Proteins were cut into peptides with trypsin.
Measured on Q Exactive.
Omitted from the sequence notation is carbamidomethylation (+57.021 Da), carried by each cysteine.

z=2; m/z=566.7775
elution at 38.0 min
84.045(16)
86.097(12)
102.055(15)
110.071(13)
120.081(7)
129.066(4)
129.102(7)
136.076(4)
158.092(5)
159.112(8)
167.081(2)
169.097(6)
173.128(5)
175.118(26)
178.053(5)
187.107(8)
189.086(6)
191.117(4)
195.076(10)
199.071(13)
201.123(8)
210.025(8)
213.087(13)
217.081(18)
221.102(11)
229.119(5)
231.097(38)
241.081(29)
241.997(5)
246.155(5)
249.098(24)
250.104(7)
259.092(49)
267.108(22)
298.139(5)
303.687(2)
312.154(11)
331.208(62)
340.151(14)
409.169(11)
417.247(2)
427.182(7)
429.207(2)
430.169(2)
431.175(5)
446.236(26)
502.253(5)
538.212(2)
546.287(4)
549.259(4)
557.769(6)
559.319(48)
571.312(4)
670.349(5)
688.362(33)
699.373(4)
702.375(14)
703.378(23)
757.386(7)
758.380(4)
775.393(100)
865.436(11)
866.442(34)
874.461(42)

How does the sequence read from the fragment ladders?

The 2+ precursor at m/z 566.7775 corresponds to a neutral mass of 1131.540 Da.

y ladder from the C-terminus, baseline water + proton = 19.018:
y1 175.118: +156.100 = R
y ion 331.208: +156.090 = possibly R, or G + V
y ion 446.236: +115.028 = D
y ion 559.319: +113.083 = L/I
y ion 688.362: +129.043 = E
y ion 775.393: +87.031 = S
y ion 874.461: +99.068 = V
MH+ - last y ion: 258.09 = possibly E + E

Putting the steps together: {258.09}VSELD{156.090}R. This is not a full sequence. Mass does not tell L from I, so L stands for either.

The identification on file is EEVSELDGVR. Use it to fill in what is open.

- EE: calculated 258.085, observed 258.09
- GV: calculated 156.090, observed 156.090
The peptide's calculated mass is 1131.541 Da.

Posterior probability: 0.99
Peaks accounted for: 84.045 [Imm-E-H2O], 86.097 [Imm-L/I], 102.055 [a1], 158.092 [y1-NH3], 159.112 [int VS-CO], 169.097 [int VS-H2O], 175.118 [y1], 187.107 [int VS], 189.086 [int SE-CO], 199.071 [int SE-H2O], 201.123 [int EV-CO], 217.081 [int SE], 229.119 [int EV], 231.097 [a2], 241.081 [b2-H2O], 259.092 [b2], 331.208 [y3], 340.151 [b3-H2O], 427.182 [b4-H2O], 429.207 [y4-NH3], 446.236 [y4], 502.253 [y9²⁺], 557.769 [prec-H2O²⁺], 559.319 [y5], 670.349 [y6-H2O], 688.362 [y6], 757.386 [y7-H2O], 775.393 [y7], 874.461 [y8]